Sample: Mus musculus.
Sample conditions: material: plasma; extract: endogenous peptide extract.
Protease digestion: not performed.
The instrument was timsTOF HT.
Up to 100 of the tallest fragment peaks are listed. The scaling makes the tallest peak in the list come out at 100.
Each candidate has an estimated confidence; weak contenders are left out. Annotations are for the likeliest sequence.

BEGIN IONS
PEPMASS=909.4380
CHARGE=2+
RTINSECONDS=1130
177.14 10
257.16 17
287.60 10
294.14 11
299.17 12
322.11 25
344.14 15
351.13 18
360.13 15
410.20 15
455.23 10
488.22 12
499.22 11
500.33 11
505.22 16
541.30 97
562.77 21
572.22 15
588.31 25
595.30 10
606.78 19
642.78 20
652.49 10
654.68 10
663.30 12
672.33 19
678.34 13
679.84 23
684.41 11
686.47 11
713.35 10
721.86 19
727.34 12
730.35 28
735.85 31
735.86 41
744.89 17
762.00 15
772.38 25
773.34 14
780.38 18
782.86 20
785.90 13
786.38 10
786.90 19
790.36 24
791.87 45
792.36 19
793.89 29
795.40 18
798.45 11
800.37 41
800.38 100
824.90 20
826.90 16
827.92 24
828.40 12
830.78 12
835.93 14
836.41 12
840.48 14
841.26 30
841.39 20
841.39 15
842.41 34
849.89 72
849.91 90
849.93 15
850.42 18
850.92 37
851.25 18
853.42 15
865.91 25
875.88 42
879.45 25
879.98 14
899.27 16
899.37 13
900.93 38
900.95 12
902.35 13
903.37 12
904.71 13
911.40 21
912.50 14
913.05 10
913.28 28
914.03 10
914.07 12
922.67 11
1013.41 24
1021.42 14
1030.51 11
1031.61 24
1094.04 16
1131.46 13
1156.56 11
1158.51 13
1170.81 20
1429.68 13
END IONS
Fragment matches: {"790.36": "y(7)", "1021.42": "y(9) +CQ", "299.17": "b(3) +(+42.01)-AGK", "541.30": "b(5) +EL", "1156.56": "b(10)", "678.34": "b(12)^2 +QA", "735.86": "b(13)^2 +D", "800.38": "b(14)^2 +E", "849.91": "b(15)^2 +V", "773.34": "y(7)-NH3", "1131.46": "y(10)-H2O", "410.20": "b(4)-H2O", "727.34": "b(13)-NH3^2", "791.87": "b(14)-NH3^2", "841.39": "b(15)-NH3^2", "900.93": "parent-NH3^2", "344.14": "DEV internal", "360.13": "QCQ internal"}
Proposed peptide: (+42.01)-AGKELKQCQQQADEVT 98%
Chemical formula: C74H124N22O29S; Monoisotopic mass: 1816.8625 Da; Error: -0.6 ppm; Explained intensity: 28%; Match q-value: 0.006; Organism: Mus musculus